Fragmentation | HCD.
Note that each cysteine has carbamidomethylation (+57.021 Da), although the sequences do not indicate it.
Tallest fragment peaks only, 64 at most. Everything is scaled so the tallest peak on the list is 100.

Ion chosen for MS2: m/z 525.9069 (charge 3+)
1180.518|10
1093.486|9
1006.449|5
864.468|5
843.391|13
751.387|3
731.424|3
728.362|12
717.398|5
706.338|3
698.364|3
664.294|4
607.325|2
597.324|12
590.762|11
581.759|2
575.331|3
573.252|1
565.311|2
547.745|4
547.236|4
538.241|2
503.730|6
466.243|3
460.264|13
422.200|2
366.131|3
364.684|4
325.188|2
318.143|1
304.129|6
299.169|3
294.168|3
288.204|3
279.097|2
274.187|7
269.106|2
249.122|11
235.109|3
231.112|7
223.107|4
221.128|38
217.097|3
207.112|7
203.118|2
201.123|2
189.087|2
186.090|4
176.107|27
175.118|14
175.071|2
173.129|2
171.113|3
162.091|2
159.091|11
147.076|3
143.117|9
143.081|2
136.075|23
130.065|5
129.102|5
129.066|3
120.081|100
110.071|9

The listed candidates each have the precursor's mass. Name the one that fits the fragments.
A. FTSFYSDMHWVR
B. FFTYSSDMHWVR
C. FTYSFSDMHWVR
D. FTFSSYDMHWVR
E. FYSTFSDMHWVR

(D)

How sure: 0.99
Assignments: immonium H at 110.071; immonium F at 120.081; immonium Y at 136.075; int. SS-CO at 147.076; immonium W at 159.091; int. SS at 175.071; y1 at 175.118; int. FS-CO at 207.112; int. FS-H2O at 217.097; a2 at 221.128; b2-H2O at 231.112; int. FS at 235.109; b2 at 249.122; int. MH at 269.106; y2 at 274.187; int. YD at 279.097; y4 2+ at 299.169; y5 2+ at 364.684; int. SYD at 366.131; y6 2+ at 422.200; y3 at 460.264; y7 2+ at 503.730; y8-H2O 2+ at 538.241; y9-H2O 2+ at 581.759; y9 2+ at 590.762; y4 at 597.324; y10 2+ at 664.294; y5 at 728.362; y6 at 843.391; y7 at 1006.449; y8 at 1093.486; y9 at 1180.518